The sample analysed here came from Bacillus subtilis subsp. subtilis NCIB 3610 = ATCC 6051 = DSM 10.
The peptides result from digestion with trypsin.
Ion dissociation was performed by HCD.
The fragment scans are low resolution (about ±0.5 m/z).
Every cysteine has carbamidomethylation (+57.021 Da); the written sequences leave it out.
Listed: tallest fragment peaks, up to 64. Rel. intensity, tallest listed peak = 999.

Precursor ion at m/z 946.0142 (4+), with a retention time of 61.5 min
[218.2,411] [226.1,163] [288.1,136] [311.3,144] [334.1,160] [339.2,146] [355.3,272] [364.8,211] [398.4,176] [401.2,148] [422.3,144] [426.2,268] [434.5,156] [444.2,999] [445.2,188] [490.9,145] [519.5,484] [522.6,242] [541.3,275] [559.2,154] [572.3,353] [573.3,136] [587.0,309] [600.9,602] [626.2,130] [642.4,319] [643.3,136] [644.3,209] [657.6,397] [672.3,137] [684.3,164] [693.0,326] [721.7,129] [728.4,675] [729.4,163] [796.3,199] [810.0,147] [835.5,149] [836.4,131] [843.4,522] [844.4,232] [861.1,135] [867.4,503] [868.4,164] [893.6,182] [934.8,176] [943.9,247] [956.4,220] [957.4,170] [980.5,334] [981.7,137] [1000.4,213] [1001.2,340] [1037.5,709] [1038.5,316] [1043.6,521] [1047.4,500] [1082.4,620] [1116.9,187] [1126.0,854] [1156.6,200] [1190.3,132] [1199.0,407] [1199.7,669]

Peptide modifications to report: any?
No, none to report.

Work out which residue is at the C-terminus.
Residue: lysine (K).

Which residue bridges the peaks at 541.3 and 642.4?
With a residue mass of 101.0, threonine (T) matches the gap of 101.1.

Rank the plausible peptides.
KIIADTPGAIGYLAFSYLTDDKVTALSIDGVKPEAK
Chance of being right: 99%

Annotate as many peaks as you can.
218.2 [y2], 355.3 [b3], 364.8 [y7++], 422.3 [y8++], 426.2 [b4 or y4-H2O], 444.2 [y4], 445.2 [y4 isotope], 490.9 [b10++], 519.5 [b11++], 541.3 [b5], 572.3 [y5], 573.3 [y5 isotope], 600.9 [b12++], 642.4 [b6], 643.3 [b6 isotope], 657.6 [b13++], 693.0 [b14++], 721.7 [y20+++], 728.4 [y7], 729.4 [y7 isotope], 796.3 [b8], 810.0 [b16++], 843.4 [y8], 844.4 [y8 isotope], 867.4 [b9], 868.4 [b9 isotope], 893.6 [y17++], 943.9 [y18++], 980.5 [b10], 1000.4 [y19++], 1037.5 [b11 or b30+++], 1043.6 [y10], 1082.4 [y20++], 1126.0 [y21++], 1156.6 [y11], 1190.3 [y22-H2O++], 1199.0 [y22++]

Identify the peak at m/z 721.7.
The ion y20+++ accounts for m/z 721.7: the last 20 residues (YLTDDKVTALSIDGVKPEAK), charge 3+.

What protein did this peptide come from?
Phosphate-binding protein PstS (pstS, P46338), residues 201 to 236.